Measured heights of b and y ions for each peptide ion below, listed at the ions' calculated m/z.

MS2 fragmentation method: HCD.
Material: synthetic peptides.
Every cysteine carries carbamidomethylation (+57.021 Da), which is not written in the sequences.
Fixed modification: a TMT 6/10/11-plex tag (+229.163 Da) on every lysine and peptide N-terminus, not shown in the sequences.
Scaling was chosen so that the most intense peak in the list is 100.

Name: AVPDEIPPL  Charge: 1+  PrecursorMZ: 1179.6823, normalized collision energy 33
229.15[15.0] = y(2)
301.21[29.0] = b(1)
326.21[47.0] = y(3)
400.28[76.0] = b(2)
612.36[32.0] = b(4)
741.40[100.0] = b(5)
780.41[1.0] = y(7)
854.48[53.0] = b(6)
951.53[4.0] = b(7)

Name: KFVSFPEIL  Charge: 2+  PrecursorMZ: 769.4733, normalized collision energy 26
245.19[7.0] = y(2)
460.80[7.0] = b(4)^2
471.28[26.0] = y(4)
534.34[39.0] = b(5)^2
582.86[5.0] = b(6)^2
587.43[3.0] = b(1)
618.35[3.0] = y(5)
647.38[100.0] = b(7)^2
703.93[95.0] = b(8)^2
734.50[1.0] = b(2)
833.56[3.0] = b(3)
920.60[4.0] = b(4)
1067.67[12.0] = b(5)
1293.76[2.0] = b(7)

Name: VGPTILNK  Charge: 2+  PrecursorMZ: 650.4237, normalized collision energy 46
329.24[100.0] = b(1)
376.28[63.0] = y(1)
386.26[62.0] = b(2)
483.31[5.0] = b(3)
490.32[71.0] = y(2)
584.36[64.0] = b(4)
603.40[62.0] = y(3)
697.44[33.0] = b(5)
716.49[17.0] = y(4)
810.53[13.0] = b(6)
817.53[8.0] = y(5)
914.59[8.0] = y(6)
924.57[6.0] = b(7)
971.61[22.0] = y(7)

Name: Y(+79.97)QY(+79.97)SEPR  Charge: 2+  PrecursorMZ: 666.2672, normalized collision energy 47
175.12[49.0] = y(1)
272.17[100.0] = y(2)
401.21[3.0] = y(3)
473.20[23.0] = b(1)
488.25[2.0] = y(4)
601.26[21.0] = b(2)
844.29[6.0] = b(3)
931.32[2.0] = b(4)

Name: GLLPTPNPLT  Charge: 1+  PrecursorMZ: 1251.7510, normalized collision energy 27
287.19[1.0] = b(1)
330.20[7.0] = y(3)
400.28[11.0] = b(2)
513.36[89.0] = b(3)
541.30[24.0] = y(5)
610.41[5.0] = b(4)
642.35[2.0] = y(6)
711.46[100.0] = b(5)
739.40[61.0] = y(7)
852.48[17.0] = y(8)
922.56[60.0] = b(7)
965.57[3.0] = y(9)
1019.61[4.0] = b(8)
1132.69[45.0] = b(9)

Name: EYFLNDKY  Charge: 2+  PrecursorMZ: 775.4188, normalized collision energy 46
359.21[100.0] = b(1)
522.28[57.0] = b(2)
539.34[26.0] = y(2)
654.37[3.0] = y(3)
669.34[27.0] = b(3)
768.41[4.0] = y(4)
782.43[6.0] = b(4)
881.49[2.0] = y(5)
896.47[3.0] = b(5)
1011.50[4.0] = b(6)
1028.56[2.0] = y(6)

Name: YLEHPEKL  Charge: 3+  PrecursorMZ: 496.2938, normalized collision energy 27
358.23[100.0] = y(4)^2
386.71[30.0] = b(4)^2
393.23[2.0] = b(1)
426.76[6.0] = y(5)^2
435.24[1.0] = b(5)^2
489.36[18.0] = y(2)
499.76[8.0] = b(6)^2
506.32[4.0] = b(2)
618.40[10.0] = y(3)
635.36[37.0] = b(3)
715.46[31.0] = y(4)
772.42[33.0] = b(4)

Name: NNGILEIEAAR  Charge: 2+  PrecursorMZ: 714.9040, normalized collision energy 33
175.12[93.0] = y(1)
246.16[8.0] = y(2)
317.19[88.0] = y(3)
344.21[46.0] = b(1)
446.24[11.0] = y(4)
458.26[31.0] = b(2)
515.28[30.0] = b(3)
559.32[62.0] = y(5)
628.36[71.0] = b(4)
688.36[14.0] = y(6)
741.45[49.0] = b(5)
801.45[32.0] = y(7)
870.49[100.0] = b(6)
914.53[6.0] = y(8)
971.55[27.0] = y(9)
983.57[27.0] = b(7)
1085.59[27.0] = y(10)
1112.61[43.0] = b(8)
1183.65[21.0] = b(9)
1254.69[23.0] = b(10)

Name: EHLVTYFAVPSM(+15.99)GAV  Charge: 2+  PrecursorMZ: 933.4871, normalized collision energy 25
393.18[4.0] = y(4)
480.21[2.0] = y(5)
496.27[1.0] = b(2)
560.31[6.0] = b(7)^2
577.27[100.0] = y(6)
595.82[20.0] = b(8)^2
609.36[3.0] = b(3)
645.36[8.0] = b(9)^2
676.33[6.0] = y(7)
708.42[8.0] = b(4)
747.37[1.0] = y(8)
809.47[4.0] = b(5)
839.43[2.0] = b(13)^2
874.95[4.0] = b(14)^2
972.54[6.0] = b(6)
1119.60[7.0] = b(7)
1190.64[20.0] = b(8)
1289.71[72.0] = b(9)

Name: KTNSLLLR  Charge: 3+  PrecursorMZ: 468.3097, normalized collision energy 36
175.12[63.0] = y(1)
288.20[4.0] = y(2)
294.22[5.0] = b(1)^2
301.21[2.0] = y(5)^2
344.74[5.0] = b(2)^2
401.29[6.0] = y(3)
401.76[16.0] = b(3)^2
445.28[75.0] = b(4)^2
501.82[100.0] = b(5)^2
514.37[9.0] = y(4)
558.36[63.0] = b(6)^2
601.40[20.0] = y(5)
614.91[23.0] = b(7)^2
715.45[11.0] = y(6)
816.49[25.0] = y(7)
889.55[3.0] = b(4)
1002.63[7.0] = b(5)

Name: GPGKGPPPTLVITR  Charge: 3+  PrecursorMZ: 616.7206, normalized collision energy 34
175.12[75.0] = y(1)
276.17[8.3] = y(2)
287.19[33.3] = b(1)
389.25[4.2] = y(3)
399.77[37.5] = b(4)^2
428.28[87.5] = b(5)^2
448.78[8.3] = y(8)^2
476.80[37.5] = b(6)^2
488.32[4.2] = y(4)
601.40[4.2] = y(5)
624.38[54.2] = b(9)^2
680.92[100.0] = b(10)^2
702.45[8.3] = y(6)
704.45[8.3] = y(11)^2
730.46[95.8] = b(11)^2
781.48[50.0] = y(13)^2
787.00[20.8] = b(12)^2
799.50[16.7] = y(7)
837.52[25.0] = b(13)^2
855.55[8.3] = b(5)
896.56[25.0] = y(8)
993.61[16.7] = y(9)
1050.63[20.8] = y(10)

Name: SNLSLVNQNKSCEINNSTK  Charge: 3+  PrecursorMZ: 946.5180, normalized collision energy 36
317.20[37.9] = b(1)
376.28[100.0] = y(1)
431.25[37.9] = b(2)
477.32[31.0] = y(2)
544.33[34.5] = b(3)
564.36[27.6] = y(3)
631.36[72.4] = b(4)
678.40[31.0] = y(4)
744.45[58.6] = b(5)
778.96[31.0] = b(10)^2
792.44[55.2] = y(5)
843.51[51.7] = b(6)
876.97[20.7] = y(11)^2
902.49[20.7] = b(12)^2
905.53[37.9] = y(6)
957.56[20.7] = b(7)
967.01[44.8] = b(13)^2
998.02[44.8] = y(13)^2
1023.56[17.2] = b(14)^2
1034.57[24.1] = y(7)
1047.55[37.9] = y(14)^2
1080.58[20.7] = b(15)^2
1147.61[27.6] = y(16)^2
1194.60[27.6] = y(8)
1281.63[37.9] = y(9)

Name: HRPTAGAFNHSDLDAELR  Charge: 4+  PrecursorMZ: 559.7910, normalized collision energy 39
175.12[18.0] = y(1)
262.17[4.0] = b(2)^2
288.20[31.0] = y(2)
361.22[2.0] = b(4)^2
367.23[3.0] = b(1)
417.25[2.0] = y(3)
440.24[2.0] = b(10)^3
460.77[19.0] = b(7)^2
469.25[5.0] = b(11)^3
488.28[27.0] = y(4)
507.59[14.0] = b(12)^3
523.33[2.0] = b(2)
534.30[29.0] = b(8)^2
583.63[6.0] = b(14)^3
591.32[100.0] = b(9)^2
603.31[16.0] = y(5)
607.31[2.0] = b(15)^3
716.39[19.0] = y(6)
831.42[21.0] = y(7)
918.45[27.0] = y(8)